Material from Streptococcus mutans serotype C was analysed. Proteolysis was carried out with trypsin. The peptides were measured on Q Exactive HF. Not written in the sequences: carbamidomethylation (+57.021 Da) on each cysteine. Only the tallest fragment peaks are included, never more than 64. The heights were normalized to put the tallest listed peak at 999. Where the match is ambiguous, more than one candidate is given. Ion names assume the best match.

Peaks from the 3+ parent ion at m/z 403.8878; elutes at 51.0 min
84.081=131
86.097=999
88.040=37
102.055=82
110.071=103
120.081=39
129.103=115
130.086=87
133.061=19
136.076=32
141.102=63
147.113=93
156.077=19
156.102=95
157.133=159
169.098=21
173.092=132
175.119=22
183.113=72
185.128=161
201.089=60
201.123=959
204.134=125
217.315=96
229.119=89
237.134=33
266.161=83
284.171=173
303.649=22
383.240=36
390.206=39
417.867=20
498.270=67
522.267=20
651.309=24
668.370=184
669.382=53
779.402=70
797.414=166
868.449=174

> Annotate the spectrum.
- y(1) +K, 147.113
- y(2) +H, 284.171
- y(3) +V, 383.240
- y(4) +D, 498.270
- y(6) +GL, 668.370
- y(7) +E, 797.414
- y(8) +A, 868.449
- b(2) +DI, 229.119
- y(1)-H2O, 129.103
- y(1)-NH3, 130.086
- y(2)-H2O, 266.161
- y(7)-H2O, 779.402
- y(7)-H2O++, 390.206
- a(1), 88.040
- a(2), 201.123
- internal IA-CO, 157.133
- internal AE-CO, 173.092
- internal IA, 185.128
- internal AE, 201.089
- internal VH, 237.134
- imm(K-NH3), 84.081
- imm(L/I), 86.097
- imm(E), 102.055
- imm(H), 110.071

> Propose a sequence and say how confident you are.
DIIAEGLDVHK (confidence 99%)

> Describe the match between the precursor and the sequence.
Calc. m/z 403.8873, error +1.2 ppm.

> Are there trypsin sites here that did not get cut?
Count: 0.